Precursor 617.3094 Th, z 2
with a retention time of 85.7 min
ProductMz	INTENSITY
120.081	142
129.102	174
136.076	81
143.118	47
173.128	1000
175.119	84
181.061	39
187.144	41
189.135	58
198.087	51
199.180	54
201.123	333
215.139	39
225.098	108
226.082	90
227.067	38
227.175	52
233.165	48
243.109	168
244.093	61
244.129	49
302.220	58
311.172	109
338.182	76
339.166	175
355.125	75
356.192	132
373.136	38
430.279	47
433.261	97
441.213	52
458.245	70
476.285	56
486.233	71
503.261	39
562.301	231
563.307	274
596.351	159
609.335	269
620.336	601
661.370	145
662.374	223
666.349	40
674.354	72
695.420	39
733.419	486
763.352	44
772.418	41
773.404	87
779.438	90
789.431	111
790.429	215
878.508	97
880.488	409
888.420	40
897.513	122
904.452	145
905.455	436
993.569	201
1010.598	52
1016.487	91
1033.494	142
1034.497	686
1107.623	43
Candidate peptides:
  SLEDQVEMLR[Methyl]: 85%
Mods: methylation on R10 | Theoretical neutral mass: 1232.6071 Da | Precursor error: -2.3 ppm | Explained intensity: 27% | Cleavages seen: 8 of 9 | Protein match: Glucosidase 2 subunit beta (PRKCSH, P14314) | Protein positions: 168-177 | Taxon: Homo sapiens | Observed mass: 1232.604 Da | Residues the ladder does not order: S1-L2
Matched peaks: 189.135: y1; 302.220: y2; 433.261: y3; 562.301: y4; 661.370: y5; 789.431: y6; 904.452: y7; 1033.494: y8; 201.123: b2; 1016.487: y8-17; 173.128: a2; 355.125: EDQ-18 internal; 373.136: EDQ internal

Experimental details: The sample was taken from Homo sapiens. Sample conditions: material: retinal pigment epithelium, organelle-enriched fraction; clinical group: early AMD (Minnesota Grading System stage 2). Proteins were proteolysed with trypsin. Acquisition was done on Orbitrap Fusion Lumos.